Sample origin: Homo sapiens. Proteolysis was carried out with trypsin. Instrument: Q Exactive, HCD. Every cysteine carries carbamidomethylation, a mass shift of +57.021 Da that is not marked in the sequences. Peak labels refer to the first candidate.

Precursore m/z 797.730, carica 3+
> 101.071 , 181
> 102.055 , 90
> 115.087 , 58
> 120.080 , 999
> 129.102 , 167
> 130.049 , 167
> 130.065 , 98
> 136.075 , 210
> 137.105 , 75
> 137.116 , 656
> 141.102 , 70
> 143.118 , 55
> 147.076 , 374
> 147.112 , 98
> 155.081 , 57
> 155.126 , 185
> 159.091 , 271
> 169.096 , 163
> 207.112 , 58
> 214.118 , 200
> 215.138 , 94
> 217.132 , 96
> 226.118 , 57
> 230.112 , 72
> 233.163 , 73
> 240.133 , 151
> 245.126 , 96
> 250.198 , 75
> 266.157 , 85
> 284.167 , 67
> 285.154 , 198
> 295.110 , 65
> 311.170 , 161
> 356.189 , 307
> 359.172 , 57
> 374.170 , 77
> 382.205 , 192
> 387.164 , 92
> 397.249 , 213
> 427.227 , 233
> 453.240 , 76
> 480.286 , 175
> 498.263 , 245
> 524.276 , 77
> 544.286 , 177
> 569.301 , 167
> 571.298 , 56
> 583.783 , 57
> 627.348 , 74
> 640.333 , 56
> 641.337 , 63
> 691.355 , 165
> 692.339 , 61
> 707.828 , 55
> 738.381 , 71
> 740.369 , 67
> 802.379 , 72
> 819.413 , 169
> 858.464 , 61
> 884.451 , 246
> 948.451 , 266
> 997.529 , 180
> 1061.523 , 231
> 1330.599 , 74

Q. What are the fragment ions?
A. 120.080 -> F immonium | 137.116 -> y1-H2O | 948.451 -> y7 | 884.451 -> y7-CH4SO | 427.227 -> b7(2+) | 1061.523 -> y8 | 397.249 -> y3 | 155.126 -> y1 | 101.071 -> Q immonium | 997.529 -> y8-CH4SO | 544.286 -> y4 | 480.286 -> b4 | 819.413 -> y6 | 691.355 -> y5 | 102.055 -> E immonium | 266.157 -> y2-H2O | 374.170 -> int EPF | 250.198 -> b2 | 802.379 -> y6-NH3 | 284.167 -> y2

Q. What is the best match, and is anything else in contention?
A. LK[Label:13C(6)15N(2)]TEPFEENSFLEQFM[Oxidation]IEK[Label:13C(6)15N(2)] (0.99)

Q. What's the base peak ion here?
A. The peak at m/z 120.080 is the ion F immonium, which here means the immonium ion of phenylalanine.

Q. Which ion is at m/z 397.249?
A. The peak at m/z 397.249 is y3: the last 3 residues (IEK), charge 1+.

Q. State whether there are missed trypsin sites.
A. The peptide contains none.